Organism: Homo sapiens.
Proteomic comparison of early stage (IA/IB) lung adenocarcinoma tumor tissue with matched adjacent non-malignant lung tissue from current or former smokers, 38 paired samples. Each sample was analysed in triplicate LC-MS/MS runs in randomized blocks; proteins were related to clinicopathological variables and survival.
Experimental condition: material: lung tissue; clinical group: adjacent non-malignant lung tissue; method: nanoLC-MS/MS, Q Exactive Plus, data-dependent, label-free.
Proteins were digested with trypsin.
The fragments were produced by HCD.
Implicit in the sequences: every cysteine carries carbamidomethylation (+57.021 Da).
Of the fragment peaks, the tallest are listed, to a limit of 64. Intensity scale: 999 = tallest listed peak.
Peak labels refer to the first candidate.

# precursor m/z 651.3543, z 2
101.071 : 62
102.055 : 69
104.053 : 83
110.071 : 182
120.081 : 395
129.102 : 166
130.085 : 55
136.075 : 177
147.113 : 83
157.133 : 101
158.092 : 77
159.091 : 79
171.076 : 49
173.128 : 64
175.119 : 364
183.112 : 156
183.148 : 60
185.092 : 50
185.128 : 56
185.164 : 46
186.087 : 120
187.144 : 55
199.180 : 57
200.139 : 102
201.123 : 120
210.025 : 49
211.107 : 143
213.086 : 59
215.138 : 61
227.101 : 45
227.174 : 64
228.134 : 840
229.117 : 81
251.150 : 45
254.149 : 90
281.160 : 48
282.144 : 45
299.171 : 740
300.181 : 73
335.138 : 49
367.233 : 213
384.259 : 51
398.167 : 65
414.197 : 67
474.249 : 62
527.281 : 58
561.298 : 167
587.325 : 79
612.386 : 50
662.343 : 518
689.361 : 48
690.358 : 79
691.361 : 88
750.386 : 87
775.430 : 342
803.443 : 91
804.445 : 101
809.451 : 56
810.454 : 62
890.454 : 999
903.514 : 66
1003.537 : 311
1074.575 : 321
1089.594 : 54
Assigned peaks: 175.12 -> y1; 561.30 -> y5; 662.34 -> y6; 775.43 -> y7; 890.45 -> y8; 1003.54 -> y9; 1074.58 -> y10; 228.13 -> b2; 299.17 -> b3; 527.28 -> b5; 158.09 -> y1-NH3; 211.11 -> b2-NH3; 281.16 -> b3-H2O; 282.14 -> b3-NH3; 200.14 -> a2; 157.13 -> internal AI-CO; 185.13 -> internal AI; 186.09 -> internal NA; 187.14 -> internal IT-CO; 201.12 -> internal IN(+0.98)-CO; 215.14 -> internal IT; 229.12 -> internal IN(+0.98); 414.20 -> internal NAIN(+0.98)
ID: LNAIN(+0.98)ITSALDR 99%
Modifications: deamidation on N5
Molecular formula: C55H96N16O20
Cleavages seen: 7 of 11
Organism: Homo sapiens
Order not fixed by the main ion series: L1-N2, S8-D11